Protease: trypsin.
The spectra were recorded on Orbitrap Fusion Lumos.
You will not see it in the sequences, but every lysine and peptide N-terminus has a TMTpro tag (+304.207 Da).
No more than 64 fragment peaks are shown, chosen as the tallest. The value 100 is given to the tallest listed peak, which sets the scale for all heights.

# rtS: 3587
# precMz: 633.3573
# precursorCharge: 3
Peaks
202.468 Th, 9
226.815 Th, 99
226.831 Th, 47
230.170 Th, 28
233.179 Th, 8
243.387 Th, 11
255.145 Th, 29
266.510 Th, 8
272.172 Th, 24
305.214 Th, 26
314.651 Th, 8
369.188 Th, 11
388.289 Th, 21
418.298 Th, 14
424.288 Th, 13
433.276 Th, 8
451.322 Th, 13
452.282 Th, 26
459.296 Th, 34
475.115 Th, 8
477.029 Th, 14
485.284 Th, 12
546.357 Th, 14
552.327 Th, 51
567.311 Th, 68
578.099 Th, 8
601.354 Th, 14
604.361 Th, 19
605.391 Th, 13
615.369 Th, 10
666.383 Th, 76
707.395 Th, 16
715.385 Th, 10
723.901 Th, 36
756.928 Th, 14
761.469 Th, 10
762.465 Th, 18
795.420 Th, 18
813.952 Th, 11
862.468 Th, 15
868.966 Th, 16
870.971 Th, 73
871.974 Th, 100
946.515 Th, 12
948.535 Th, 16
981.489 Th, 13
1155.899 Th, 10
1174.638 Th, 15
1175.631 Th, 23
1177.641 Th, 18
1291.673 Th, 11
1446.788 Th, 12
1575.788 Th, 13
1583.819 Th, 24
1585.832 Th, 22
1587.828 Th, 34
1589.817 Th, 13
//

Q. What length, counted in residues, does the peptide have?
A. 11 residues.

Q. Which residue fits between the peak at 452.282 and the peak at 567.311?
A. The peaks are 115.029 apart, matching asparagine (N) with deamidation with residue mass 115.027.

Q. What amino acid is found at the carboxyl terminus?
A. Arginine (R)

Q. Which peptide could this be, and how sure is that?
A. {"FN[Deamidated]IDADKVNPR": "99%"}

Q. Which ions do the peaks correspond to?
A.
- y2, 272.17
- y4, 485.28
- y5++, 459.30
- y7++, 552.33
- y9++, 666.38
- y10, 1446.79
- y10++, 723.90
- b1, 452.28
- b2, 567.31
- b4, 795.42
- b6, 981.49
- b7++, 707.40
- b8++, 756.93
- b9++, 813.95
- y2-NH3, 255.15
- y3-NH3, 369.19
- y10-NH3++, 715.39
- a1, 424.29
- cleaved tag, 305.21

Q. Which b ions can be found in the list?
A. b1, b2, b4, b6, b7, b8 and b9.